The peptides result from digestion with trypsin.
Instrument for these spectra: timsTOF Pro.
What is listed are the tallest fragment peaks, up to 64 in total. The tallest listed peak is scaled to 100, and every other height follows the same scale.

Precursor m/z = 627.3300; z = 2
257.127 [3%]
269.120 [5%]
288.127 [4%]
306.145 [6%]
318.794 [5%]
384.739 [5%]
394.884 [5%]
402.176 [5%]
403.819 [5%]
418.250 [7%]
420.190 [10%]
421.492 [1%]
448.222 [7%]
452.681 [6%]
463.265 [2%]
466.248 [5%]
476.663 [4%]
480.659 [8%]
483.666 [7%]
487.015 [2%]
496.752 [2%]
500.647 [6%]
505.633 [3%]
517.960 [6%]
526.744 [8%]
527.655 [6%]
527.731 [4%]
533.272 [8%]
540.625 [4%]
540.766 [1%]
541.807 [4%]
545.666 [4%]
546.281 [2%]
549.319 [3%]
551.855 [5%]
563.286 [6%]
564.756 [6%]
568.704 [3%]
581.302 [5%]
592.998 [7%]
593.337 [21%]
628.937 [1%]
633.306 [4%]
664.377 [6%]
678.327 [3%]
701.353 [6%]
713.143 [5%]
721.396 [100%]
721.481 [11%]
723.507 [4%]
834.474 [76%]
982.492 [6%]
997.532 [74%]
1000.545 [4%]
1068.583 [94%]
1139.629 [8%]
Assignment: (cam)-GAAYLGAGFTIR
ID confidence: 60%
Runners-up: none
Neutral mass: 1252.645 Da
Fragment ions: b3 257.127 | int. AAY 306.145 | b4-H2O 402.176 | b4 420.190 | b5 533.272 | y5 593.337 | y6 664.377 | y7 721.396 | y8 834.474 | y9 997.532 | y10 1068.583 | y11 1139.629